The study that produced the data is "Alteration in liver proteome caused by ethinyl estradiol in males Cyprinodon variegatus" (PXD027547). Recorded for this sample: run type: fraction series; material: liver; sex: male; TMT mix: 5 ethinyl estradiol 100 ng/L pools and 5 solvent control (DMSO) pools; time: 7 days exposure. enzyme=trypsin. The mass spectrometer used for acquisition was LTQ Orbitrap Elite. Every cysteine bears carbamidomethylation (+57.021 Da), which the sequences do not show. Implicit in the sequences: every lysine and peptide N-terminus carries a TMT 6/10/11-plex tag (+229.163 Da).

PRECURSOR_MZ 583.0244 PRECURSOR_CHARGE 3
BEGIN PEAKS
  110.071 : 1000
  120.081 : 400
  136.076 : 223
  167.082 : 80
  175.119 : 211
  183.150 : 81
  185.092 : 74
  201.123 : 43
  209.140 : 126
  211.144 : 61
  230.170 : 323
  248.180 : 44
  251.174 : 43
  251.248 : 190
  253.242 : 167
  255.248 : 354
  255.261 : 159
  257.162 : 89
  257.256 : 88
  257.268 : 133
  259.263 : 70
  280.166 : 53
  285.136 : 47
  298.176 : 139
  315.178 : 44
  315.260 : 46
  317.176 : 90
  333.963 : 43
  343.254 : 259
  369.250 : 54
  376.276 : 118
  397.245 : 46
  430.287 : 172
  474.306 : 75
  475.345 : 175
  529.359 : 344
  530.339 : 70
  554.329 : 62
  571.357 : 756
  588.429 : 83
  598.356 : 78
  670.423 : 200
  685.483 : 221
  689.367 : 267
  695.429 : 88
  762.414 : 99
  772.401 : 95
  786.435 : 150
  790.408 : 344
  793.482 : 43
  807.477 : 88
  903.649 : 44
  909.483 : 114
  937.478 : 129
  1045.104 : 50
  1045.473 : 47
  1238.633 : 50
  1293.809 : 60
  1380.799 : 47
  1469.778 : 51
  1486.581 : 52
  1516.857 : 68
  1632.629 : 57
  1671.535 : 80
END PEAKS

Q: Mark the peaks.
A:
376.276 y1
475.345 y2
588.429 y3
685.483 y4
430.287 b2
529.359 b3
786.435 b5
136.076 imm(Y)
230.170 intact tag

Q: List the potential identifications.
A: TVVPCYLPIVK, 0.99
Apparently also in the isolation window: LWCTFHVPSLVR (3+, m/z 581.99): y1 175.119, y4 474.306, y5 571.357, y6 670.423, b3 689.367, b4 790.408, b5 937.478